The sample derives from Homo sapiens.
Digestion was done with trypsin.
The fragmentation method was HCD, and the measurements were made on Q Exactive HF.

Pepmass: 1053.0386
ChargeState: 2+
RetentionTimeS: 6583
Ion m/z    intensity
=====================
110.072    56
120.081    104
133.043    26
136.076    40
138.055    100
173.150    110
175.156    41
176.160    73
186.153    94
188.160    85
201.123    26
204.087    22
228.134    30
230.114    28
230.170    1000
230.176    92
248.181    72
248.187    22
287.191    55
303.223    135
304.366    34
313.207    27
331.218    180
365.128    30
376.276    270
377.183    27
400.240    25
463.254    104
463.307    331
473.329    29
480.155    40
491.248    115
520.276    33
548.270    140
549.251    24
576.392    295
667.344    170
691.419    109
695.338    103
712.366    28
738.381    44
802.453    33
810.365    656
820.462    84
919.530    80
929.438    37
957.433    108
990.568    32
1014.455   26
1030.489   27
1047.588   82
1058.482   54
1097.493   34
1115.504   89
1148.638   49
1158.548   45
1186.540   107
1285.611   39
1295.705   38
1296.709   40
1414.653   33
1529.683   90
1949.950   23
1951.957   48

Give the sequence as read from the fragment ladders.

Precursor record: m/z 1053.0386 | charge 2+ | neutral mass 2104.063 Da.

Stepping through the y ions from the C-terminus, beginning from water plus a proton (19.018):
y1 376.276: +357.258 = K(+229.16)
y2 463.307: +87.031 = S
y3 576.392: +113.085 = L/I
y4 691.419: +115.027 = D
y5 820.462: +129.043 = E
y6 919.530: +99.068 = V
y7 990.568: +71.038 = A
y8 1047.588: +57.020 = G
y9 1148.638: +101.050 = T
y10 1295.705: +147.067 = F
Last y -> MH+ (whole peptide): 809.36 = a gap that this step does not resolve

b series read N-terminus first; origin at a proton (1.007):
b1 331.218: +330.211 = T with the terminal +229.16
b2 491.248: +160.030 = C(+57.02)
b3 548.270: +57.022 = G
b4 695.338: +147.068 = F
b5 810.365: +115.027 = D
b6 957.433: +147.068 = F
b7 1058.482: +101.049 = T
b8 1115.504: +57.022 = G
b9 1186.540: +71.036 = A
b10 1285.611: +99.071 = V
b11 1414.653: +129.042 = E
b12 1529.683: +115.030 = D
The last b ion falls 557.38 short of MH+ minus water, which corresponds to a gap that this step does not resolve

It matches (tmt)-TC(cam)GFDFTGAVEDISK(tmt), which is 2104.055 Da by calculation. Caveat: nothing in these steps tells L from I.

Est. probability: 99%
Assignments: immonium F (120.081); immonium C(cam) (133.043); int. IS (201.123); int. GAV (228.134); int. TGA (230.114); intact tag (230.170); a1 (303.223); b1 (331.218); int. C(cam)GF (365.128); y1 (376.276); int. FTGA (377.183); a2 (463.254); y2 (463.307); int. C(cam)GFD (480.155); b2 (491.248); a3 (520.276); b3 (548.270); y3 (576.392); a4 (667.344); y4 (691.419); b4 (695.338); y5-H2O (802.453); b5 (810.365); y5 (820.462); y6 (919.530); a6 (929.438); b6 (957.433); y7 (990.568); a7 (1030.489); y8 (1047.588); b7 (1058.482); b8-H2O (1097.493); b8 (1115.504); y9 (1148.638); a9 (1158.548); b9 (1186.540); b10 (1285.611); y10 (1295.705); y10+i (1296.709); b11 (1414.653); b12 (1529.683)